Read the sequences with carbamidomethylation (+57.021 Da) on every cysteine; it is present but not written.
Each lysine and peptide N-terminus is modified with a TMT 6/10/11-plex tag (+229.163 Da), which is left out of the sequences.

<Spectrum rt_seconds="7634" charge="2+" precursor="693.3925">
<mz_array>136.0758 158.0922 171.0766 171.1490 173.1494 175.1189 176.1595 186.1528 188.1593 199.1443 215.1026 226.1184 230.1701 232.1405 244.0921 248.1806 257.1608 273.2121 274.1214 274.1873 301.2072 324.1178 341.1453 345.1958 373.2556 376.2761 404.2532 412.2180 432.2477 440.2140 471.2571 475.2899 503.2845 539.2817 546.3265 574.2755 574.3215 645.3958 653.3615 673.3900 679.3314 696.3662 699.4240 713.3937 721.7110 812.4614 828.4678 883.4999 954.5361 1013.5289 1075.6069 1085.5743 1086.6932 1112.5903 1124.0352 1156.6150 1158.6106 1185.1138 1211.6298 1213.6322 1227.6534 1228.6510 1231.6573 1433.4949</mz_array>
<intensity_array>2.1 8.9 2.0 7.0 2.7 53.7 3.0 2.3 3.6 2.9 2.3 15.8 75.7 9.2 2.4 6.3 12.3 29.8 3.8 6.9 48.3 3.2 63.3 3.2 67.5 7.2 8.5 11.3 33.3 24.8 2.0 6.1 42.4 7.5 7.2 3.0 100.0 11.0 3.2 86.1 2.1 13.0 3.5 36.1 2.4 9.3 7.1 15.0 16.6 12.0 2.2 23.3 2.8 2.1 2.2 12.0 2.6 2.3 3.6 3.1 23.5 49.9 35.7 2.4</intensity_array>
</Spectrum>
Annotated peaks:
m/z 175.12: y1
m/z 274.19: y2
m/z 373.26: y3
m/z 713.39: y6
m/z 812.46: y7
m/z 883.50: y8
m/z 954.54: y9
m/z 1085.57: y10
m/z 301.21: b1
m/z 432.25: b2
m/z 503.28: b3
m/z 574.32: b4
m/z 673.39: b5
m/z 1013.53: b8
m/z 1112.59: b9
m/z 158.09: y1-NH3
m/z 257.16: y2-NH3
m/z 471.26: y4-NH3
m/z 696.37: y6-NH3
m/z 273.21: a1
m/z 404.25: a2
m/z 475.29: a3
m/z 546.33: a4
m/z 645.40: a5
m/z 171.15: internal-VV-CO
m/z 199.14: internal-VV
m/z 215.10: internal-DV
m/z 226.12: internal-PQ
m/z 244.09: internal-QD
m/z 274.12: internal-MAA
m/z 341.15: internal-PQD
m/z 440.21: internal-VPQD
m/z 539.28: internal-PQDVV
m/z 230.17: tag ion
Best match: AMAAVPQDVVR (confidence 0.99)
Chemical formula: C57[13C]4H105N16[15N]O17S
Precursor error: +0.4 ppm
Matched intensity: 80%
Bonds covered: 8 of 10
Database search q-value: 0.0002
Source protein: BOS complex subunit NCLN (NCLN, Q969V3)
Location: 115-125
Organism: Homo sapiens
Precursor neutral mass: 1384.770 Da

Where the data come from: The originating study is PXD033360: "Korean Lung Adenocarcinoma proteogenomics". This one is from Homo sapiens. Experimental condition: material: lung tissue; clinical group: never-smoker lung adenocarcinoma without EGFR or ALK alteration; extract: tryptic peptides, high-pH reversed-phase fraction, global proteome; fraction: 16. Proteolysis: trypsin. Tandem mass spectra were obtained on Q Exactive by means of HCD fragmentation.